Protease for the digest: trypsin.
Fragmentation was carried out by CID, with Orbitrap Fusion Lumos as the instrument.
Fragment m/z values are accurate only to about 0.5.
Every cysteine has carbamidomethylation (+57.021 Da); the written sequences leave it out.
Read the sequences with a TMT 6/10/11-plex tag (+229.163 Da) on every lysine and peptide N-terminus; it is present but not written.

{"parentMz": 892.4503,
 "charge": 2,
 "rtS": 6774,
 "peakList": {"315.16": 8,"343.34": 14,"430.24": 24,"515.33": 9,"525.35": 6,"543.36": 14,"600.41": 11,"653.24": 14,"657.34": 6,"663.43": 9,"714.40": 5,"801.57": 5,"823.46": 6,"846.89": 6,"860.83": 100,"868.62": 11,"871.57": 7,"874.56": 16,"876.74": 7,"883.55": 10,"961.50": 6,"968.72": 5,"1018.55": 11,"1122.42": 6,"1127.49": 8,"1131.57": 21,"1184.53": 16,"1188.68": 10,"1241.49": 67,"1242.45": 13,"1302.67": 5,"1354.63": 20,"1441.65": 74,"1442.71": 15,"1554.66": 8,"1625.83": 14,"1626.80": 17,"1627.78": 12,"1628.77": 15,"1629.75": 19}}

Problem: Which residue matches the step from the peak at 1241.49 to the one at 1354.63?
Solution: The observed gap, 113.14, agrees with the residue mass of leucine or isoleucine (L/I), 113.08.

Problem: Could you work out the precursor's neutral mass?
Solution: Using (m/z − 1.00728) × 2, the mass is 1782.886 Da.

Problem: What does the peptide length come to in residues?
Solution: Length: 17 residues.

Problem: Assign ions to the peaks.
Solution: 653.24 y7, 823.46 y9 +GI, 1127.49 y12 +GSC, 1184.53 y13 +G, 1241.49 y14 +G, 1354.63 y15 +I, 1441.65 y16 +S, 343.34 b1 +I, 430.24 b2 +S, 543.36 b3 +I, 600.41 b4 +G, 657.34 b5 +G, 714.40 b6 +G, 801.57 b7 +S, 961.50 b8 +C, 1018.55 b9 +G, 1131.57 b10 +I, 1188.68 b11 +G, 1302.67 b13 +GG, 525.35 b3-H2O, 315.16 a1, 515.33 a3, 883.55 p-H2O++, 1242.45 y14 M+1, 1442.71 y16 M+1

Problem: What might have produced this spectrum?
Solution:
1) ISIGGGSCGIGGGYGSR	very high

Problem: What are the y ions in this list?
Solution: y7, y9, y12, y13, y14, y15 and y16.

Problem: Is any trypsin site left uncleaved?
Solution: The peptide contains none.

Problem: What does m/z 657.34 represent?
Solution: At m/z 657.34 the ion is b5, which denotes the first 5 residues (ISIGG), charge 1+.